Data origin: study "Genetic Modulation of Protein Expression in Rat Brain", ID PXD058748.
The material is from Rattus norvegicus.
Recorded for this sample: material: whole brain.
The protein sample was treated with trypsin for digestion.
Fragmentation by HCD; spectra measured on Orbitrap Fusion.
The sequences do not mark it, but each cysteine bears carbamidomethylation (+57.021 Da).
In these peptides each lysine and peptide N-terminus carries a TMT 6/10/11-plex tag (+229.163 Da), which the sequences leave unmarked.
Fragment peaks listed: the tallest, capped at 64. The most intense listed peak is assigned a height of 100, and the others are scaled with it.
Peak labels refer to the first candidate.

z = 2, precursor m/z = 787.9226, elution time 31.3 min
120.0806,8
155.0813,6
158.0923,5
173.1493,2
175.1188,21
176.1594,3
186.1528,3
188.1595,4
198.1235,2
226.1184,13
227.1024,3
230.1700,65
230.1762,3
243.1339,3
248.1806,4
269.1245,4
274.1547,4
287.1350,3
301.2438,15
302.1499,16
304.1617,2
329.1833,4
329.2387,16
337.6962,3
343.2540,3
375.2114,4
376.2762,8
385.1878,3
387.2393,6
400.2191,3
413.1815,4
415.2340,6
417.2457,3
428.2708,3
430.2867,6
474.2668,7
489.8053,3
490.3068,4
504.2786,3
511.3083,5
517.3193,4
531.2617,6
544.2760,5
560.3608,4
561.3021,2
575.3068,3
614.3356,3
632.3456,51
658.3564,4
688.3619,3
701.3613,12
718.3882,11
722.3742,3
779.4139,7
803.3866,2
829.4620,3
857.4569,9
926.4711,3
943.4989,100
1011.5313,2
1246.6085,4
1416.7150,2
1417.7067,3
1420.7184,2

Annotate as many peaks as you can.
* 175.12 = y1 +R
* 304.16 = y2 +E
* 417.25 = y3 +L
* 718.39 = y6 +PGF
* 943.50 = y8 +PQ
* 1246.61 = y11 +TSD
* 329.24 = b1 +V
* 430.29 = b2 +T
* 517.32 = b3 +S
* 632.35 = b4 +D
* 857.46 = b6 +PQ
* 1011.53 = b8 +PG
* 158.09 = y1-NH3
* 287.14 = y2-NH3
* 400.22 = y3-NH3
* 701.36 = y6-NH3
* 926.47 = y8-NH3
* 614.34 = b4-H2O
* 301.24 = a1
* 829.46 = a6
* 779.41 = precursor-NH3++
* 155.08 = internal PG
* 198.12 = internal PQ-CO
* 226.12 = internal PQ
* 243.13 = internal LE
* 302.15 = internal PGF
* 415.23 = internal PGFL
* 544.28 = internal PGFLE
* 120.08 = imm. F
* 230.17 = cleaved tag

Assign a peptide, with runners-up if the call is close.
  VTSDPQPGFLER (0.99)

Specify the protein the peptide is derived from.
Transmembrane protein 43 (Tmem43, Q5XIP9), residues 17 to 28.